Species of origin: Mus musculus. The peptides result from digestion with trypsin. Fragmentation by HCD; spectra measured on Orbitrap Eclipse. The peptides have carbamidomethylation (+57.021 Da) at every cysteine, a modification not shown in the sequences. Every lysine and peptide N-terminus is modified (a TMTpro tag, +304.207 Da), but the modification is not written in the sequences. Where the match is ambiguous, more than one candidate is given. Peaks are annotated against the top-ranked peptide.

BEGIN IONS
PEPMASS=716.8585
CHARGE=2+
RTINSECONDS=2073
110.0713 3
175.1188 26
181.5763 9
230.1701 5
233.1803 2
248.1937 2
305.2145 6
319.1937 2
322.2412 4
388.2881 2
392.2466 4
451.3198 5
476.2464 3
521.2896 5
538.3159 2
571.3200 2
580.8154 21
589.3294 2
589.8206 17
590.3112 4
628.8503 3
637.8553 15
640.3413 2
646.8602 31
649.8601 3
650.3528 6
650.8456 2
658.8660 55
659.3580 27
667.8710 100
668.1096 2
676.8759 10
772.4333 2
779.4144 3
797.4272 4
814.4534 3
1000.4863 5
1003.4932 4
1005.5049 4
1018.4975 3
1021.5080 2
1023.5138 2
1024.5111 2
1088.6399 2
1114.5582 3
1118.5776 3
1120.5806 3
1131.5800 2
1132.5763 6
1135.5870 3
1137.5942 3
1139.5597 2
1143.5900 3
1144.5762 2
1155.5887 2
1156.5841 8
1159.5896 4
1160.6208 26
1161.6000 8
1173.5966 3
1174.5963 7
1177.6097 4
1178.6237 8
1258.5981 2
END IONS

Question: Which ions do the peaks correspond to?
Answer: 175.1188 is y1 | 476.2464 is y4 | 392.2466 is b1 | 521.2896 is b2 | 1258.5981 is b8 | 814.4534 is y7-H3PO4 | 590.3112 is b3-H3PO4 | 1160.6208 is b8-H3PO4 | 580.8154 is b8-H3PO4²⁺ | 667.8710 is p-H3PO4²⁺ | 305.2145 is cleaved tag

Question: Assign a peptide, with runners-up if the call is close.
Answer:
#1 SES(ph)LRVSDR - 0.95

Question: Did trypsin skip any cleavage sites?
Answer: Yes: after R5 (1 in all).